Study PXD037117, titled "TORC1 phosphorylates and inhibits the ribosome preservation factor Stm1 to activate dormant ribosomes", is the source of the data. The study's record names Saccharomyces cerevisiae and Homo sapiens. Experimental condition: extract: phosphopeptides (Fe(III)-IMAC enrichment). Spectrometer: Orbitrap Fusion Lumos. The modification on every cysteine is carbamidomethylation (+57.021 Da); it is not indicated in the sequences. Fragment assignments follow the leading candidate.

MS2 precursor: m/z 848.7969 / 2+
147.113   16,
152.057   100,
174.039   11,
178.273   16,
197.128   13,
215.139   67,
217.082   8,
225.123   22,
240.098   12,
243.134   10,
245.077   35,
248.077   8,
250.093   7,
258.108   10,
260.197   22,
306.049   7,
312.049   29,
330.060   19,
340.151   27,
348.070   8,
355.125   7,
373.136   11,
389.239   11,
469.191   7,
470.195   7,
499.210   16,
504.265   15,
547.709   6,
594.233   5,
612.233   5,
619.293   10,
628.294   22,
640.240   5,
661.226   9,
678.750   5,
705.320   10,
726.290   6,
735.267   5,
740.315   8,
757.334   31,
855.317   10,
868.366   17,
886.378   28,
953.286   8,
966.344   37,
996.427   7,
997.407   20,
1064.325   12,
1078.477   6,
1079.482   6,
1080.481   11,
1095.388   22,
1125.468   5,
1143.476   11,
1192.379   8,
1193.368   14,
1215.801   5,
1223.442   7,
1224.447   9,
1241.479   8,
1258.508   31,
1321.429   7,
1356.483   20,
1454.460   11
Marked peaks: 147.113 (y1 +K) | 260.197 (y2 +L) | 389.239 (y3 +E) | 504.265 (y4 +D) | 619.293 (y5 +D) | 953.286 (y7 +S[Phospho]S[Phospho]) | 1454.460 (y11) | 243.134 (b2 +EI) | 855.317 (y7-H3PO4) | 1064.325 (y8-H2O) | 1192.379 (y9-H2O) | 1321.429 (y10-H2O) | 1356.483 (y11-H3PO4) | 678.750 (y11-H3PO4^2) | 225.123 (b2-H2O) | 340.151 (b3-H2O) | 469.191 (b4-H2O) | 726.290 (b6-H2O) | 215.139 (a2) | 355.125 (int(DEQ-H2O)) | 373.136 (int(DEQ))
Proposed peptides:
1. EIDEQES[Phospho]S[Phospho]DDELK - 0.99
Mods: phosphorylation on S7 and phosphorylation on S8; Elemental formula: C61H99N15O37P2; Monoisotopic mass: 1695.5802 Da; Precursor error: -0.5 ppm; Share of listed intensity explained: 32%; Bond coverage: 7 of 12; Precursor neutral mass: 1695.579 Da; Residues whose order the peaks leave open: E1-I2, D3-E6